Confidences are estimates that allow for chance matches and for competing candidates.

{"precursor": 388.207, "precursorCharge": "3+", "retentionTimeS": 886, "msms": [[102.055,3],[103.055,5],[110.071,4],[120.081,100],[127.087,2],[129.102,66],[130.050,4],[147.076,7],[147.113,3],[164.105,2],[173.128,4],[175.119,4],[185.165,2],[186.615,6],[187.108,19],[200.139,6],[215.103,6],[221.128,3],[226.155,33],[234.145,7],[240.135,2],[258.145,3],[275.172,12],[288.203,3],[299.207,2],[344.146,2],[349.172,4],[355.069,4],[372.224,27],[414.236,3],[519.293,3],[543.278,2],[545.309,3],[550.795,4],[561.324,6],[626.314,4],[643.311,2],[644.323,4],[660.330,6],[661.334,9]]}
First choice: AKVDETFPKQ (99%)
Modified residues: none
Molecular formula: C52H83N13O17
Theoretical neutral mass: 1161.6030 Da
Cleavages seen: 8 of 9
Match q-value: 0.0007
Observed mass: 1161.599 Da
Assignments:
* 102.06 = imm(E)
* 120.08 = imm(F)
* 130.05 = y1-NH3+
* 147.08 = y1+
* 186.62 = y3++
* 187.11 = internal VD-CO
* 200.14 = b2+
* 215.10 = internal VD
* 226.16 = internal PK
* 258.15 = y2-NH3+
* 275.17 = y2+
* 299.21 = b3+
* 344.15 = internal VDE
* 372.22 = y3+
* 414.24 = b4+
* 519.29 = y4+
* 543.28 = b5+
* 626.31 = b6-H2O+
* 644.32 = b6+

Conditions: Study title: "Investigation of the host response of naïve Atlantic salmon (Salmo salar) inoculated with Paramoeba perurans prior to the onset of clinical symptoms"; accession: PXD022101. Sample organism: Salmo salar. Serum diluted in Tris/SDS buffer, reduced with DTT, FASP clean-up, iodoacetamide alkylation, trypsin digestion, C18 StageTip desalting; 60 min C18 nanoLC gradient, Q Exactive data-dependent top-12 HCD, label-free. Sample details: material: blood serum. The protease used was trypsin. Fragmentation: HCD; instrument: Q Exactive.